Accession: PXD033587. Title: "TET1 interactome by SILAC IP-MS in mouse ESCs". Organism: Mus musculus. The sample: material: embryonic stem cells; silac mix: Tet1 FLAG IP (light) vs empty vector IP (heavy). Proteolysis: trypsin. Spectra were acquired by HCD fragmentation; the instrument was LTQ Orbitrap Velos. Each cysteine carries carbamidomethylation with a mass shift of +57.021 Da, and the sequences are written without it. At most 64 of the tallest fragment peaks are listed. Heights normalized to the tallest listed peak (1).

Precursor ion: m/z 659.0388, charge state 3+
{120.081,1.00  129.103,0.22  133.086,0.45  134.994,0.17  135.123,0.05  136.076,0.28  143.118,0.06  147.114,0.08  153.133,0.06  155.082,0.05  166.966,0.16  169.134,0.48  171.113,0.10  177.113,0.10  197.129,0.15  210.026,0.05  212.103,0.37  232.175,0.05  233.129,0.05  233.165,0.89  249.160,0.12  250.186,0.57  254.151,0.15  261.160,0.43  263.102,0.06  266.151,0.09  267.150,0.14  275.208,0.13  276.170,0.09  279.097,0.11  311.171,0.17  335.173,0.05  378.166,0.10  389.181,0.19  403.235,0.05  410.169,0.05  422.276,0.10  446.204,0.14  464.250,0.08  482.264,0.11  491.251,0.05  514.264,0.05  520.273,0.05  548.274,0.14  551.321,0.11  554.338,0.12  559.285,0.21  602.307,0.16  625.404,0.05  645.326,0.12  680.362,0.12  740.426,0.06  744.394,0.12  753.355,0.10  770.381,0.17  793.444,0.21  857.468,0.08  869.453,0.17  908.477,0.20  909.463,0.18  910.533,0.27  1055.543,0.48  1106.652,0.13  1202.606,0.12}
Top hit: IGPYQPNVPVGIDYVIPK(+6)
Conf.: 0.99
Precursor mass error: +1.2 ppm | Share of listed intensity explained: 21% | Protein: Matrin-3 (Matr3, Q8K310) | Residues: 780-797 | Protein's organism: Mus musculus
Interpreted peaks: 135.12 (y1-H2O+), 136.08 (imm(Y)), 143.12 (a2+), 153.13 (y1+), 171.11 (b2+), 232.18 (y2-H2O+), 250.19 (y2+), 559.29 (b5+), 625.40 (y5+), 740.43 (y6+), 753.36 (b7-NH3+), 770.38 (b7+), 869.45 (b8+), 910.53 (y8+), 1106.65 (y10+)